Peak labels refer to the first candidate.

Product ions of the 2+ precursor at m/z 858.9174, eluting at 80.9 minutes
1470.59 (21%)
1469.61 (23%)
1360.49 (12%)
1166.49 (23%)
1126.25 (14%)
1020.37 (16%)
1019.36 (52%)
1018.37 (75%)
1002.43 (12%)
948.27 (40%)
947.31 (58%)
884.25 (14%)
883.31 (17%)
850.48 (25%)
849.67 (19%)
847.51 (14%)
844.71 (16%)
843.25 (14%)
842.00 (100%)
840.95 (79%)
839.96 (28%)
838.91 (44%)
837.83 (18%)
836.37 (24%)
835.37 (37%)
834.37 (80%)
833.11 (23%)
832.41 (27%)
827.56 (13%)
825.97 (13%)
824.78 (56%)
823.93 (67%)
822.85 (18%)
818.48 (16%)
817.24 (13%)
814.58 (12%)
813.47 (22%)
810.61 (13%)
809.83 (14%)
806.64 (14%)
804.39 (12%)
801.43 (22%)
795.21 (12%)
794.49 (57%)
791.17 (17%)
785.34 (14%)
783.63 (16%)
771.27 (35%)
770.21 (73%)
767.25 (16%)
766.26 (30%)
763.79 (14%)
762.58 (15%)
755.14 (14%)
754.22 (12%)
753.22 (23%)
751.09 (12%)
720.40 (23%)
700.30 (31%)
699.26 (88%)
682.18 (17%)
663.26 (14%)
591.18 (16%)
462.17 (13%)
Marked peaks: 462.17 [y4]; 591.18 [y5]; 682.18 [b7-NH3]; 699.26 [b7]; 700.30 [b7 13C]; 720.40 [y6]; 753.22 [b8-NH3]; 754.22 [b8-NH3 13C]; 766.26 [y14^2+]; 770.21 [b8]; 771.27 [b8 13C]; 794.49 [y15^2+]; 817.24 [y7-NH3]; 834.37 [y7]; 835.37 [y7 13C]; 849.67 [precursor-H2O^2+]; 883.31 [b9]; 947.31 [y8]; 948.27 [y8 13C]; 1018.37 [y9]; 1019.36 [y9 13C]; 1360.49 [y12]; 1469.61 [b14]; 1470.59 [b14 13C]
Matches:
#1 [Acetyl]-SGGLDNLALNEEDVTK (0.99)
PTMs: acetylation on the N-terminus | Molecular formula: C71H117N19O30 | Theoretical neutral mass: 1715.8214 Da | Mass error: -0.7 ppm | Share of listed intensity explained: 48% | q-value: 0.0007 | Neutral mass: 1715.820 Da

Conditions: Derived from Pieris rapae rapae. Sperm from ejaculatory duct separated by panning in PBS with protease inhibitor, pelleted; tryptic peptides on 50 cm PepMap C18, 240 min gradient, Orbitrap Fusion Lumos DDA positive mode, CID MS2; label-free quantification in Proteome Discoverer 2.4. Sample conditions: health: wild-caught adult male. The proteins were cleaved with trypsin. MS instrument: Orbitrap Fusion Lumos | fragmentation: CID. Fragment masses are of low resolution, good to about 0.5 m/z.